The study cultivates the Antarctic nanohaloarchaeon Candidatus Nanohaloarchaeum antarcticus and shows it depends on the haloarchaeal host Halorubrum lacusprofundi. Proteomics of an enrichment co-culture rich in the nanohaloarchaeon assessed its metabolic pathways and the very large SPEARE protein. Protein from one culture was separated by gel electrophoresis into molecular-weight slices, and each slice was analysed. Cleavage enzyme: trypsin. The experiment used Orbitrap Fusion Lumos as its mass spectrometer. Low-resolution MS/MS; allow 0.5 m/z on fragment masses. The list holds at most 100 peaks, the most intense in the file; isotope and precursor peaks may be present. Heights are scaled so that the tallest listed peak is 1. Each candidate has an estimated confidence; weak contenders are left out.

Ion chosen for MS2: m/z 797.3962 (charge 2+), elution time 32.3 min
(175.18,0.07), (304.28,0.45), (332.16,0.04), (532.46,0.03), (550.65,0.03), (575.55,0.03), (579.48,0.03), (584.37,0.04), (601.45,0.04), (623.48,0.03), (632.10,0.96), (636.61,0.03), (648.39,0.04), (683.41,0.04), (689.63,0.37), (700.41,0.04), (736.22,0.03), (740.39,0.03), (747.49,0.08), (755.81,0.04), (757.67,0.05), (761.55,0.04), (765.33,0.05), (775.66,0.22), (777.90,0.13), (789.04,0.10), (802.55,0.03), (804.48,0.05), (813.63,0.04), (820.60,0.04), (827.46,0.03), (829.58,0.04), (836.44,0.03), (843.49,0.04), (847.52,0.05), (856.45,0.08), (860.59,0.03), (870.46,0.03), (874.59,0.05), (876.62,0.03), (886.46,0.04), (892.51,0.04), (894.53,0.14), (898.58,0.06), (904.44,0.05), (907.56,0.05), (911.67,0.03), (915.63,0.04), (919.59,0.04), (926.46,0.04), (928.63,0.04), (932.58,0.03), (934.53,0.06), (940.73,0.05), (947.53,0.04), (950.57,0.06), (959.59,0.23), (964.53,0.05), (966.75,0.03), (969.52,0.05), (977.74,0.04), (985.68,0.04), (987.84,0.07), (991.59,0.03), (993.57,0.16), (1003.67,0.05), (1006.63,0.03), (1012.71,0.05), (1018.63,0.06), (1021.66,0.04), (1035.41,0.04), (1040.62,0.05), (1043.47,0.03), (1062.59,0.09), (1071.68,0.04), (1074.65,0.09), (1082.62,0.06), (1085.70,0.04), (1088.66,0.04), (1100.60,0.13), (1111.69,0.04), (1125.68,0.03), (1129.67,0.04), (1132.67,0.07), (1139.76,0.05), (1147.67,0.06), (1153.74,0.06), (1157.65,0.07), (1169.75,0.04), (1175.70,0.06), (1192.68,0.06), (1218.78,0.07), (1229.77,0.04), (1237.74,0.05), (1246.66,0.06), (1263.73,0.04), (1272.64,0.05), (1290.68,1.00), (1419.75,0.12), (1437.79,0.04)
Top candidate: TDDLRVFSQLDER
Confidence: near certain
PTMs: none
Formula: C67H108N20O25
Precursor error: -1.0 ppm
Precursor neutral mass: 1592.778 Da
Residues whose order the peaks leave open: T1-D2, L4-R5
Assignments: 175.18 y1, 304.28 y2, 332.16 b3, 532.46 y4, 584.37 b5-NH3, 601.45 b5, 632.10 y10 2+, 683.41 b6-NH3, 689.63 y11 2+, 700.41 b6, 747.49 y6, 829.58 b7-H2O, 847.52 b7, 894.53 y7, 934.53 b8, 993.57 y8, 1062.59 b9, 1132.67 y9-NH3, 1147.67 a10, 1157.65 b10-H2O, 1175.70 b10, 1272.64 b11-H2O, 1290.68 b11, 1419.75 b12